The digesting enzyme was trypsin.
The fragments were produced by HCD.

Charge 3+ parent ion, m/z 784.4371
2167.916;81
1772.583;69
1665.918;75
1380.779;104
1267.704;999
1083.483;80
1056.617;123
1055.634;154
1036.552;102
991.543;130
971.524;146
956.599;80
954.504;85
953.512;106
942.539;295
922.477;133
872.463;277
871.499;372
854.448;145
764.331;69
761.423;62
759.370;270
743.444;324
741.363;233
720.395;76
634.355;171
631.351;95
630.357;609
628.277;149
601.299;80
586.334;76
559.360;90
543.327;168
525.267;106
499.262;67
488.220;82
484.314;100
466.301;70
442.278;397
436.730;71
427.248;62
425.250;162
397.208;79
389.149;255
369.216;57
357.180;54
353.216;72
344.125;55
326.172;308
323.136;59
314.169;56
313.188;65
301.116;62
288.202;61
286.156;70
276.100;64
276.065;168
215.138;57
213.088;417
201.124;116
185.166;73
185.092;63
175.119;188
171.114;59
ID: C[Carbamidomethyl]DIVGTLIVIPDIAQLSTPGLR, very strong, 99%
Chemical formula: C104H179N27O32S
Calculated mass: 2350.2930 Da
Share of listed intensity explained: 74%
Residues whose order the peaks leave open: C1-D2, G5-L7, P11-I13, P19-G20
Interpreted peaks: 175.119 is y1 +R, 288.202 is y2 +L, 442.278 is y4 +PG, 543.327 is y5 +T, 630.357 is y6 +S, 743.444 is y7 +L, 871.499 is y8 +Q, 942.539 is y9 +A, 1267.704 is y12 +PDI, 634.355 is y12++, 1380.779 is y13 +I, 276.065 is b2 +C[Carbamidomethyl]D, 389.149 is b3 +I, 488.220 is b4 +V, 759.370 is b7 +GTL, 872.463 is b8 +I, 971.524 is b9 +V, 425.250 is y4-NH3, 427.248 is y8-H2O++, 628.277 is b6-H2O, 741.363 is b7-H2O, 854.448 is b8-H2O, 953.512 is b9-H2O, 171.114 is internal GL, 185.092 is internal PD-CO, 201.124 is internal LS, 213.088 is internal PD, 215.138 is internal TL, 313.188 is internal IAQ, 326.172 is internal IPD, 369.216 is internal TPGL, 397.208 is internal PDIA, 525.267 is internal PDIAQ